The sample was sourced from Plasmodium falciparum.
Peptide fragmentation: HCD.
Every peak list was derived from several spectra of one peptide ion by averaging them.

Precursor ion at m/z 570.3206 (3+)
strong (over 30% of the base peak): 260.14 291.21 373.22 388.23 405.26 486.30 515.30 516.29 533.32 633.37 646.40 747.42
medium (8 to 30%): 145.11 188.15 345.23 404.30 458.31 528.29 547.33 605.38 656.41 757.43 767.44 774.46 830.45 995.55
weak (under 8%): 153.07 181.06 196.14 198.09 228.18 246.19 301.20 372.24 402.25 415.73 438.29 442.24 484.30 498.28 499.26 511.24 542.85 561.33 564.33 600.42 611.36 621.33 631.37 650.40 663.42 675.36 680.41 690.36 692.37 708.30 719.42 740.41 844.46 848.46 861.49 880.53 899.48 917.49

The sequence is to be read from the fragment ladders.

Given a precursor m/z of 570.3206 and a charge of 3+, the neutral mass equals 1707.940 Da.

y series read C-terminus first; origin at water plus a proton (19.018):
y1 291.21: +272.19 = K(+144.10)
y2 405.26: +114.05 = N
y3 533.32: +128.06 = Q
y4 646.40: +113.08 = L/I
y5 774.46: +128.06 = Q
y6 861.49: +87.03 = S
The whole peptide (MH+) lies 847.46 above the last y ion, matching an unassigned stretch

Stepping through the b ions from the N-terminus, beginning from a proton (1.007):
b1 260.14: +259.13 = D with the terminal +144.10
b2 373.22: +113.08 = L/I
b3 486.30: +113.08 = L/I
b4 633.37: +147.07 = F
b5 747.42: +114.05 = N
b6 848.46: +101.04 = T

Peptide match [iTRAQ4plex]-DILFNTSQIQNK[iTRAQ4plex]; calc. mass 1707.940 Da. These steps cannot tell L from I.

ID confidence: 0.99
Annotated peaks: 516.29 -> y3-NH3+; 486.30 -> b3+; 405.26 -> y2+; 291.21 -> y1+; 646.40 -> y4+; 633.37 -> b4+; 373.22 -> b2+; 533.32 -> y3+; 260.14 -> b1+; 388.23 -> y2-NH3+; 747.42 -> b5+; 515.30 -> y3-H2O+; 458.31 -> a3+; 605.38 -> a4+; 757.43 -> y5-NH3+; 145.11 -> intact tag; 830.45 -> b6-H2O+; 345.23 -> a2+; 774.46 -> y5+; 861.49 -> y6+; 848.46 -> b6+; 917.49 -> b7-H2O+; 719.42 -> a5+; 844.46 -> y6-NH3+